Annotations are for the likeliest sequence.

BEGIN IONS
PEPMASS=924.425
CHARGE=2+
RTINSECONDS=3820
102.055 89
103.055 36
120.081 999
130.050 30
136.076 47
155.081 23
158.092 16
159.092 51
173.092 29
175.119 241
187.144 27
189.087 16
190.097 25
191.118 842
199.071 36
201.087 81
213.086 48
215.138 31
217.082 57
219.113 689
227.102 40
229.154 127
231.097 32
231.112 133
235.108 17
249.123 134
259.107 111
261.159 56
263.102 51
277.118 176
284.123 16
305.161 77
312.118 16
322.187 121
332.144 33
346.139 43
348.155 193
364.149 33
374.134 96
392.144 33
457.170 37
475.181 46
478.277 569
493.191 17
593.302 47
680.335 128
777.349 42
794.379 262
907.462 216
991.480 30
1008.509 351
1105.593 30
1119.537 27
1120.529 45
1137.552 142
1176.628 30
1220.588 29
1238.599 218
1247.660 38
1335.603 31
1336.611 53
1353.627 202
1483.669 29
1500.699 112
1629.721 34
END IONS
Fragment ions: 175.119 [y_1], 322.187 [y_2], 478.277 [y_4], 593.302 [y_5], 680.335 [y_6], 794.379 [y_7], 907.462 [y_8], 1008.509 [y_9], 1137.552 [y_10], 1238.599 [y_11], 1353.627 [y_12], 1500.699 [y_13], 219.113 [b_2], 348.155 [b_3], 158.092 [y_1-17], 305.161 [y_2-17], 777.349 [y_7-17], 991.480 [y_9-17], 1119.537 [y_10-18], 1120.529 [y_10-17], 1220.588 [y_11-18], 1336.611 [y_12-17], 1483.669 [y_13-17], 191.118 [a_2], 187.144 [internal-TL-28], 189.087 [internal-DT-28], 199.071 [internal-DT-18], 213.086 [internal-TE-18], 215.138 [internal-TL], 217.082 [internal-DT], 231.097 [internal-TE], 235.108 [internal-FD-28], 249.123 [internal-FE-28], 259.107 [internal-FE-18], 263.102 [internal-FD], 277.118 [internal-FE], 332.144 [internal-TET], 346.139 [internal-FDT-18], 364.149 [internal-FDT], 374.134 [internal-EFD-18], 392.144 [internal-EFD], 493.191 [internal-EFDT], 102.055 [imm E], 120.081 [imm F]
Candidates, best first: {"AFEFDTETLNSDGVFR": 0.99}
PTMs: none
Chemical formula: C82H118N20O29
Share of listed intensity explained: 88%
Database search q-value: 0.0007
Protein: Photosystem II CP47 reaction center protein (psbB, P31094)
Position in protein: 429-444
Species: Synechococcus elongatus
Precursor neutral mass: 1846.835 Da

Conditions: Source organism: Synechococcus elongatus PCC 7942 = FACHB-805. Conditions of this sample: strain: PCC 7942; material: isolated thylakoid membranes; genotype: wild type; medium: BG11; treatment: growth light (40 µmol photons m-2 s-1); time: 14 days. Enzyme: trypsin. MS instrument: Q Exactive.